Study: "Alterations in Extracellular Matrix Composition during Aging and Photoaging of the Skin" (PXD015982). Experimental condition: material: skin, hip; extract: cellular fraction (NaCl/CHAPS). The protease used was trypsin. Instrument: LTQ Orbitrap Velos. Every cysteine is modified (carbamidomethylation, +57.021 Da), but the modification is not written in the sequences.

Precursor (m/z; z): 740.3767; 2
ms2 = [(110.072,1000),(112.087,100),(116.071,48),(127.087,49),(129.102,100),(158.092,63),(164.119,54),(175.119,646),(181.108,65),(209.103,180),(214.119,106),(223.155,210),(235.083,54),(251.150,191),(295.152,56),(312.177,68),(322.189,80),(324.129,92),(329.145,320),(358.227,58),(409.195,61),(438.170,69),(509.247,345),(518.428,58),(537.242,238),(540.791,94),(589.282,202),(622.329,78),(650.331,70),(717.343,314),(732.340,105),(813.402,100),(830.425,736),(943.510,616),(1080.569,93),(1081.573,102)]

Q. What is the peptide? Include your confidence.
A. VNDAHLLQYNHR
Reliability: confident

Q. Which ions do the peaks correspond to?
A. 110.07 H immonium, 112.09 R-NH3 immonium, 158.09 y1-NH3, 175.12 y1, 181.11 internal-AH-CO, 209.10 internal-AH, 214.12 b2, 223.16 internal-HL-CO, 251.15 internal-HL, 295.15 y2-NH3, 312.18 y2, 322.19 internal-AHL, 324.13 internal-DAH, 329.15 b3, 409.20 y3-NH3, 438.17 internal-NDAH, 509.25 a5, 537.24 b5, 540.79 y8++, 589.28 y4, 622.33 a6, 650.33 b6, 717.34 y5, 813.40 y6-NH3, 830.43 y6, 943.51 y7, 1080.57 y8, 1081.57 y8 M+1

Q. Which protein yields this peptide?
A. Galectin-3 (LGALS3, P17931), residues 213 to 224.

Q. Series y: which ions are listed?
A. y1, y2, y4, y5, y6, y7 and y8.

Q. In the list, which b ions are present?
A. b2, b3, b5 and b6.